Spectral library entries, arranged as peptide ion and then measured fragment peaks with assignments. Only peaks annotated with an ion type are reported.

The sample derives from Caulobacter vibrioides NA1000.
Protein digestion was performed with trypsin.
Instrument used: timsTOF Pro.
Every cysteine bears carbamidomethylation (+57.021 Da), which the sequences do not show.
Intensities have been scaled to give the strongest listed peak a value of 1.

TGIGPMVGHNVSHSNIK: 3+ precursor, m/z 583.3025
<peaks>
272.158 0.03 = b3
286.122 0.02 = internal GPM
311.171 0.02 = b4-H2O
329.178 0.03 = b4
374.245 0.03 = y3
461.273 0.07 = y4
518.266 0.03 = y9++
596.316 0.04 = y11++
596.820 0.05 = y11++ iso1
636.291 0.02 = internal PMVGHN
668.336 0.03 = y6-NH3
685.365 0.06 = y6
784.426 0.06 = y7
795.415 0.09 = y15++
814.915 0.03 = y16-H2O++
898.475 0.11 = y8
1074.542 0.04 = y10-H2O
1092.552 0.24 = y10
1322.663 0.03 = y12
1419.715 0.58 = y13
1458.724 0.12 = y14-H2O
1476.734 1.00 = y14
1646.845 0.21 = y16
</peaks>
Probability: 0.99

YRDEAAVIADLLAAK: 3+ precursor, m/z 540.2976
<peaks>
218.151 0.02 = y2
229.118 0.02 = internal DL
289.185 0.07 = y3
300.155 0.08 = internal IAD
303.146 0.01 = b2-NH3
318.139 0.01 = b5++
342.201 0.03 = internal DLL
353.661 0.01 = b6++
371.192 0.05 = internal EAAV
385.244 0.02 = y4-NH3
401.181 0.01 = internal RDE
402.270 0.07 = y4
413.240 0.12 = internal IADL
418.176 0.01 = b3-NH3
435.199 0.03 = b3
515.354 0.15 = y5
536.246 0.06 = a4
546.230 0.01 = b4-H2O
564.242 0.15 = b4
607.281 0.08 = a5
612.367 0.01 = y6-H2O
618.252 0.02 = b5-NH3
630.381 0.40 = y6
635.277 0.26 = b5
678.320 0.31 = a6
683.412 0.01 = y7-H2O
689.282 0.02 = b6-NH3
701.419 0.79 = y7
706.315 1.00 = b6
777.387 0.35 = a7
805.383 0.85 = b7
814.501 0.46 = y8
890.474 0.02 = a8
913.577 0.09 = y9
918.466 0.09 = b8
1104.537 0.02 = b10
</peaks>
Probability: 0.99